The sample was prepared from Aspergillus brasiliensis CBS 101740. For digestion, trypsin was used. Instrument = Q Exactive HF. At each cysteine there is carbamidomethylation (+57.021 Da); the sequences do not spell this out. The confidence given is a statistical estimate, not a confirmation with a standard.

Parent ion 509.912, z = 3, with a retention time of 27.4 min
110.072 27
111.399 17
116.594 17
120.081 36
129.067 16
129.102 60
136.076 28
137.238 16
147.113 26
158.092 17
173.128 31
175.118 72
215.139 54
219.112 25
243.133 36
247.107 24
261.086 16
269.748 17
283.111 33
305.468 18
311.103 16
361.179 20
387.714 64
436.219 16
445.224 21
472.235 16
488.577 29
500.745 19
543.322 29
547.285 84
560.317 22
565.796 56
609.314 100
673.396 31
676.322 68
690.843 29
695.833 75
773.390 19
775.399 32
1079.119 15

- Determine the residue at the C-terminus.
  Arginine, i.e. R.

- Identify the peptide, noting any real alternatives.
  {"M(ox)YSLQDNIESRR": "high"}

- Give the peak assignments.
  136.076 (imm(Y)), 158.092 (y1-NH3), 175.118 (y1), 215.139 (internal-IE-CO), 243.133 (internal-IE), 247.107 (b2-CH4SO), 283.111 (a2), 311.103 (b2), 387.714 (y6²⁺), 436.219 (y7-H2O²⁺), 445.224 (y7²⁺), 488.577 (prec-CH4SO³⁺), 500.745 (y8-NH3²⁺), 547.285 (y4), 565.796 (y9²⁺), 609.314 (y10²⁺), 690.843 (y11²⁺)

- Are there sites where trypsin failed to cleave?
  After R11; 1 in total.

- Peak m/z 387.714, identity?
  m/z 387.714 is due to y6²⁺, that is, the last 6 residues (NIESRR), charge 2+.

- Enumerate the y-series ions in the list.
  y1, y4, y6, y7, y9, y10 and y11.